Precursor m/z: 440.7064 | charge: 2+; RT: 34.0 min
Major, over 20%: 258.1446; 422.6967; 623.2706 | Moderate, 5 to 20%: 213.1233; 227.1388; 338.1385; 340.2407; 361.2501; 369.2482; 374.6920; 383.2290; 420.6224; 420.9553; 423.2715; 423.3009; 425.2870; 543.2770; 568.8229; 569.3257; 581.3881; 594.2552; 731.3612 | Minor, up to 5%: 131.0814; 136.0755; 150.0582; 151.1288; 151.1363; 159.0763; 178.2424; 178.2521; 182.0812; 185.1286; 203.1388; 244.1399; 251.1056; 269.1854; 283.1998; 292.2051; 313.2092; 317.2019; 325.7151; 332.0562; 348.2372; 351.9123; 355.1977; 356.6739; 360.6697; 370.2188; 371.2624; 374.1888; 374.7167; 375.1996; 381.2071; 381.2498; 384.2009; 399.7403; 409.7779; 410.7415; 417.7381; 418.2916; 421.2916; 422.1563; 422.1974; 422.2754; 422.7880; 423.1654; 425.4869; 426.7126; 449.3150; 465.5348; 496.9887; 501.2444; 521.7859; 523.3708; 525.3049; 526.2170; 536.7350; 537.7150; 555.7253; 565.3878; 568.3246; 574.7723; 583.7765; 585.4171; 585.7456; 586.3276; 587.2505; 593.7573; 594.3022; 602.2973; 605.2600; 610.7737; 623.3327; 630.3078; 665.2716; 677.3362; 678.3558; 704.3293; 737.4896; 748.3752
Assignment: SAVPSTSTM
Assignment confidence: 99%
Modified residues: none
Molecular formula: C35H61N9O15S
Source protein: Stimulator of interferon genes protein (STING1, Q86WV6)
What each peak is: 623.2706 -> y6, 258.1446 -> b3, 543.2770 -> b6, 338.1385 -> y3, 731.3612 -> b8, 159.0763 -> b2, 605.2600 -> y6-18, 526.2170 -> y5, 355.1977 -> b4, 150.0582 -> y1, 131.0814 -> a2, 704.3293 -> y7-18, 251.1056 -> y2, 630.3078 -> b7

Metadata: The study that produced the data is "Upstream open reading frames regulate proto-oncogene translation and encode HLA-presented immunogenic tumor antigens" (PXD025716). Sample from Homo sapiens. Sample details: material: CD34-enriched hematopoietic progenitor cells from mobilized blood; clinical group: benign (no hematological malignancy); extract: HLA class I peptides (W6/32 immunoaffinity); method: nano-LC-MS/MS, Orbitrap Fusion Lumos, CID, positive. No digest: the peptides were measured without adding a protease. Dissociation method: CID.